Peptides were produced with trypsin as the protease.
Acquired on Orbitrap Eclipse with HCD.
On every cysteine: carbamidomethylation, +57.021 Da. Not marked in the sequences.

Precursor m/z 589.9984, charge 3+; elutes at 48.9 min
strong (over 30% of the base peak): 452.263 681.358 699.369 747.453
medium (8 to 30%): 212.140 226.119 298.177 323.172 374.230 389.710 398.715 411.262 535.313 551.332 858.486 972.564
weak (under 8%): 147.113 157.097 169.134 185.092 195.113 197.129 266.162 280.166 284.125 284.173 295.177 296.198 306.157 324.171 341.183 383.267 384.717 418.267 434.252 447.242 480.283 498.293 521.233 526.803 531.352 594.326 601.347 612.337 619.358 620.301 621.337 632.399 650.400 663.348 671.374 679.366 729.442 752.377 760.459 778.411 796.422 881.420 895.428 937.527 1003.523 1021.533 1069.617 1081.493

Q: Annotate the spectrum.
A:
mz,ion
147.113,y(1)+
284.173,y(2)+
452.263,y(4)+
551.332,y(5)+
650.400,y(6)+
747.453,y(7)+
374.230,y(7)++
972.564,y(9)+
1069.617,y(10)+
535.313,y(10)++
679.366,y(14)++
185.092,b(2)+
298.177,b(3)+
411.262,b(4)+
498.293,b(5)+
612.337,b(7)+
699.369,b(8)+
796.422,b(9)+
1021.533,b(11)+
266.162,y(2)-H2O+
434.252,y(4)-H2O+
858.486,y(8)-NH3+
526.803,y(10)-NH3++
280.166,b(3)-H2O+
480.283,b(5)-H2O+
594.326,b(7)-H2O+
681.358,b(8)-H2O+
778.411,b(9)-H2O+
1003.523,b(11)-H2O+
157.097,a(2)+
383.267,a(4)+
671.374,a(8)+
169.134,int. PV-CO
195.113,int. PP
197.129,int. PV
226.119,int. PQ
296.198,int. PVV
306.157,int. PAH
323.172,int. PPQ
601.347,int. PVVPAH

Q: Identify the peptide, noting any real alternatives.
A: SPLLSGGSPPQPVVPAHK - 0.90; PSLLSGGSPPQPVVPAHK - 0.10
Another precursor seems to contribute: VAIHEAMEQQTISIAK, 3+, precursor 590.32. Ions: y(4)+ 418.267, y(5)+ 531.352, b(6)+ 621.337, y(6)+ 632.399, b(7)+ 752.377, y(7)+ 760.459, b(8)+ 881.420